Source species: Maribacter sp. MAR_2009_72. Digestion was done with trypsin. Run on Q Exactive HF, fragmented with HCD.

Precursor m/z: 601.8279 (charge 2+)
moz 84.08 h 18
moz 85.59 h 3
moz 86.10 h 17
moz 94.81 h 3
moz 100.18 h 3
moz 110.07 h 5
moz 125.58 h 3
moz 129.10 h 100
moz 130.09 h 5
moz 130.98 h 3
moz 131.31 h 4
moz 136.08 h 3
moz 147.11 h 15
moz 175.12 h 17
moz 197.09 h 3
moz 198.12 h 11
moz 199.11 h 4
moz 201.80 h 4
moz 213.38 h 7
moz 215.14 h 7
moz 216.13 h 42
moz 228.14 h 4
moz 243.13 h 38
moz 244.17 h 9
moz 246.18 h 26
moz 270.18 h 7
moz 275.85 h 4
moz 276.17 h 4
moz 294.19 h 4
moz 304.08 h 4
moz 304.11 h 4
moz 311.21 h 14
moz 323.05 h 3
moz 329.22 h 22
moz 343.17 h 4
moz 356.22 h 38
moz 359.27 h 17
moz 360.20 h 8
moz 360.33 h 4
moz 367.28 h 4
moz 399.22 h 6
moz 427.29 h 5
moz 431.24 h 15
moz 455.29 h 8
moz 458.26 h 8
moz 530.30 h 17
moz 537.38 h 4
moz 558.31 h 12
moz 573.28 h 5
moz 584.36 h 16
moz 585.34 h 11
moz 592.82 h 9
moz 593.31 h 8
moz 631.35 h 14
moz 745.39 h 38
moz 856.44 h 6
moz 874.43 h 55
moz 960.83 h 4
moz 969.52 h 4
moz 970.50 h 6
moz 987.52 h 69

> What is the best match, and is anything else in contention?
SKLENTVANAR (firm, 99%)

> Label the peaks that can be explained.
84.08 = imm. K-NH3; 86.10 = imm. L/I; 175.12 = y1; 198.12 = b2-H2O; 199.11 = b2-NH3; 215.14 = int LE-CO; 216.13 = b2; 243.13 = int LE; 311.21 = b3-H2O; 329.22 = b3; 343.17 = y3-NH3; 360.20 = y3; 431.24 = y4; 458.26 = b4; 530.30 = y5; 558.31 = y10(2+); 592.82 = precursor-H2O(2+); 593.31 = precursor-NH3(2+); 631.35 = y6; 745.39 = y7; 874.43 = y8; 969.52 = y9-H2O; 970.50 = y9-NH3; 987.52 = y9

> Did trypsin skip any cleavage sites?
1 left uncut: after K2.